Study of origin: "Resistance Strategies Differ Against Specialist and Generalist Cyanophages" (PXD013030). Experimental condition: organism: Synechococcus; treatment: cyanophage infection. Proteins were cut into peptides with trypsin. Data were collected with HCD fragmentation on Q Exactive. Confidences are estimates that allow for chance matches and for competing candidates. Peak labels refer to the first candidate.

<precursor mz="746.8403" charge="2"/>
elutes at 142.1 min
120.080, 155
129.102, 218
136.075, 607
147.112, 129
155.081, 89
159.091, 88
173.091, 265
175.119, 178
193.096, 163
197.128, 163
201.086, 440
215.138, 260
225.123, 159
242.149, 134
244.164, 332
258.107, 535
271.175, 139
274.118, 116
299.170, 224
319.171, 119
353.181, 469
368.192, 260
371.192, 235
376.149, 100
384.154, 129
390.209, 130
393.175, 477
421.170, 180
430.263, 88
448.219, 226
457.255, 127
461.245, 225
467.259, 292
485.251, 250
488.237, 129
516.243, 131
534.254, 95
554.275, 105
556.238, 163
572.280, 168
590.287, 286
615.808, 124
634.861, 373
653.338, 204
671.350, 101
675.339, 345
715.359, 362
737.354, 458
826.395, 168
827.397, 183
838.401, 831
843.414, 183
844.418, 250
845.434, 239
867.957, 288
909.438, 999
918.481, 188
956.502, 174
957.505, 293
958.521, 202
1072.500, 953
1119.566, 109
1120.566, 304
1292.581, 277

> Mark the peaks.
m/z 175.12: y1+ +R
m/z 319.17: y3+ +GS
m/z 390.21: y4+ +A
m/z 461.25: y5+ +A
m/z 590.29: y6+ +E
m/z 737.35: y7+ +F
m/z 838.40: y8+ +T
m/z 909.44: y9+ +A
m/z 1072.50: y10+ +Y
m/z 1292.58: y12+ +GY
m/z 201.09: b2+ +AE
m/z 258.11: b3+ +G
m/z 421.17: b4+ +Y
m/z 572.28: y6-H2O+
m/z 173.09: a2+
m/z 393.18: a4+
m/z 384.15: int. GYY
m/z 120.08: imm. F
m/z 136.08: imm. Y

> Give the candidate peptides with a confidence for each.
AEGYYATFEAAGSR
Assignment confidence: confident
Further peaks fit a co-eluting peptide: ELQYLQGAVDEPK [z=2] - y1+ 147.11, y2+ 244.16, b3+ 371.19, b4+ 534.25, y7+ 715.36, y8+ 843.41, y9+ 956.50, y10+ 1119.57